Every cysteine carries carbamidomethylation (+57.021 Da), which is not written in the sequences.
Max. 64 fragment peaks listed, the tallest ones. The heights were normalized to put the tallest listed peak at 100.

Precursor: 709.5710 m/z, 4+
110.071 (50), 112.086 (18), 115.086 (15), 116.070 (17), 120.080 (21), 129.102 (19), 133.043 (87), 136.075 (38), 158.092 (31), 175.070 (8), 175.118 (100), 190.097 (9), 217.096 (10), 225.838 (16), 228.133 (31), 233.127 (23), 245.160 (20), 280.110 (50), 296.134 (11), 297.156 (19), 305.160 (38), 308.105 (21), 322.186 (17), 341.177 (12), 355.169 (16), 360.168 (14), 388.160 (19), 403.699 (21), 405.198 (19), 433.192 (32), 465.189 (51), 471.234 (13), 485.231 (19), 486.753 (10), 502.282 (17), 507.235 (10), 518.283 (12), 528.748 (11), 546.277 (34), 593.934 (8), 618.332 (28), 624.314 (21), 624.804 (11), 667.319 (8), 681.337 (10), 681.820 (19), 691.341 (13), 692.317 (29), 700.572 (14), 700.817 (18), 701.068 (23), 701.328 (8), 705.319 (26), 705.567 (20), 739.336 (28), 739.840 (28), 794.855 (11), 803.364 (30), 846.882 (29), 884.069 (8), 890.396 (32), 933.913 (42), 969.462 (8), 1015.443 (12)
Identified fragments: 110.071 is immonium H, 112.086 is immonium R-17, 136.075 is immonium Y, 158.092 is y1-17, 175.070 is internal SS, 175.118 is y1, 296.134 is b3, 355.169 is b6^2, 403.699 is b7^2, 405.198 is a4, 433.192 is b4, 485.231 is b8^2, 486.753 is y7-17^2, 502.282 is y4, 518.283 is a5, 528.748 is b9^2, 546.277 is b5, 593.934 is y14^3, 624.314 is y9^2, 681.820 is y10^2, 705.319 is precursor-17^4, 705.567 is precursor-17^4 13C, 739.336 is y11^2, 739.840 is y11^2 13C, 794.855 is y12-17^2, 803.364 is y12^2, 846.882 is y13^2, 890.396 is y14^2, 933.913 is y15^2, 969.462 is b8, 1015.443 is y16^2
Putative peptide: ASHHIYPYSSSQDDEEW[Dioxidation]LRPVMR
Estimated probability: 0.80

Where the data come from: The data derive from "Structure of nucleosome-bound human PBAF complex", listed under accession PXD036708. Species sampled: Homo sapiens. PBAF (expressed in Expi293F cells) mixed 1:1 with acetylated nucleosome plus ADP-BeF3, cross-linked with DSS, acetone precipitated, reduced, alkylated, trypsin digested, C18 desalted; EASY-nLC, Q Exactive DDA, pLink2 analysis. Conditions of this sample: strain: Expi293F; material: purified recombinant PBAF complex bound to acetylated nucleosome; treatment: DSS cross-linking with ADP-BeF3. Digest: trypsin. The instrument in this experiment was Q Exactive; ions were fragmented by HCD.